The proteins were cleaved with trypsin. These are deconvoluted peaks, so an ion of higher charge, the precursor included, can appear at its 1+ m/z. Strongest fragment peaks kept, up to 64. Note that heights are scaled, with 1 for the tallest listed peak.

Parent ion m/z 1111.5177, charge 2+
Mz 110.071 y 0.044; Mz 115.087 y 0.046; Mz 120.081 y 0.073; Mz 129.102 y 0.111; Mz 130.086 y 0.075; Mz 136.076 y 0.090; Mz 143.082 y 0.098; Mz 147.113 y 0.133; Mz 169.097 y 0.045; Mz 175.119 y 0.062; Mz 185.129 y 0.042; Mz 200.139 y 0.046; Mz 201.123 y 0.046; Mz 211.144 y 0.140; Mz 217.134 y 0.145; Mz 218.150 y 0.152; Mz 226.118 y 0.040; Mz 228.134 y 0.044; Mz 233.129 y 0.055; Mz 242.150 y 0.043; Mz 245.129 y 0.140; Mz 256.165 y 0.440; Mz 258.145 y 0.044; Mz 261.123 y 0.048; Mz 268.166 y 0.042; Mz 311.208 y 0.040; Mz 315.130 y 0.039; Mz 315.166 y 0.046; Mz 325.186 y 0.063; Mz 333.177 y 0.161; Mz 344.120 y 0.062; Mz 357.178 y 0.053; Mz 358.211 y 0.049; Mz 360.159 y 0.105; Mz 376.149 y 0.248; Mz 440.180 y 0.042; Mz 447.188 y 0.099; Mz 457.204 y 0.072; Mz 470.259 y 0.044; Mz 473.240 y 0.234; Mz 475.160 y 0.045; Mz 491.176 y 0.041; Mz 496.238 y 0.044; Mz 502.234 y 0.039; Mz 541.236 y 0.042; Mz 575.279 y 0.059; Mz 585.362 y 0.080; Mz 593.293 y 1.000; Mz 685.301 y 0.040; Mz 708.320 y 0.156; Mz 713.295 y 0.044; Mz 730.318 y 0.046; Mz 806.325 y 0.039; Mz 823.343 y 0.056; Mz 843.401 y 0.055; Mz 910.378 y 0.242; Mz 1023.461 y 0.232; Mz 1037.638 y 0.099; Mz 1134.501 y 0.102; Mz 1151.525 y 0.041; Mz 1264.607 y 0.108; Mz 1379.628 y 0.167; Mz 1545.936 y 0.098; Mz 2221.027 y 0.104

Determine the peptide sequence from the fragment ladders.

The precursor, m/z 1111.5177 with charge state 2+, has neutral mass 2221.021 Da.

y ladder from the C-terminus, baseline water + proton = 19.018:
y1 147.113: +128.095 = K
y2 218.150: +71.037 = A
y3 333.177: +115.027 = D
y4 496.238: +163.061 = Y
y5 593.293: +97.055 = P
y6 708.320: +115.027 = D
y7 823.343: +115.023 = D
y8 910.378: +87.035 = S
y9 1023.461: +113.083 = L/I
y10 1151.525: +128.064 = Q
y11 1264.607: +113.082 = L/I
y12 1379.628: +115.021 = D
Taking the last y ion from MH+ leaves 842.40 = unidentified residues

The b series goes from the N-terminus, and its starting value is a proton (1.007):
b2 143.082: +142.075 = tentatively A + A
b3 256.165: +113.083 = L/I
b5 502.234: +246.069 = a gap that could be D + M
b? 730.318: +228.084 = a gap that could be M + P, or N + N
b? 843.401: +113.083 = L/I

So far the sequence reads <gap 142.075>L<gap 246.069><gap 228.084>LDLQLSDDPYDAK, with masses in place of the unread parts. L stands for leucine or isoleucine, which have the same mass.

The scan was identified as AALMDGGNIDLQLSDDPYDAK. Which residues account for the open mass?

The gap of 142.075 is AA, calculated 142.074.
The gap of 246.069 is MD, calculated 246.067.
The gap of 228.084 is GGN, calculated 228.086.
Peptide mass: 2221.021 Da (calculated).

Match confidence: confident, 99%
Peak identities:
| m/z | ion |
|---|---|
| 115.087 | a2+ |
| 129.102 | y1-H2O+ |
| 130.086 | y1-NH3+ |
| 136.076 | imm. Y |
| 143.082 | b2+ |
| 147.113 | y1+ |
| 185.129 | int(AL) |
| 200.139 | y2-H2O+ |
| 201.123 | y2-NH3+ |
| 218.150 | y2+ |
| 228.134 | int(NI) |
| 233.129 | int(PY-CO) |
| 242.150 | int(LQ) |
| 256.165 | b3+ |
| 261.123 | int(PY) |
| 315.166 | y3-H2O+ |
| 333.177 | y3+ |
| 344.120 | int(DGGN) |
| 357.178 | int(DLQ) |
| 360.159 | int(LMD) |
| 376.149 | int(DPY) |
| 447.188 | int(PYDA) |
| 470.259 | int(IDLQ) |
| 491.176 | int(DDPY) |
| 496.238 | y4+ |
| 502.234 | b5+ |
| 575.279 | y5-H2O+ |
| 593.293 | y5+ |
| 708.320 | y6+ |
| 713.295 | b8-NH3+ |
| 730.318 | b8+ |
| 806.325 | y7-NH3+ |
| 823.343 | y7+ |
| 843.401 | b9+ |
| 910.378 | y8+ |
| 1023.461 | y9+ |
| 1134.501 | y10-NH3+ |
| 1151.525 | y10+ |
| 1264.607 | y11+ |
| 1379.628 | y12+ |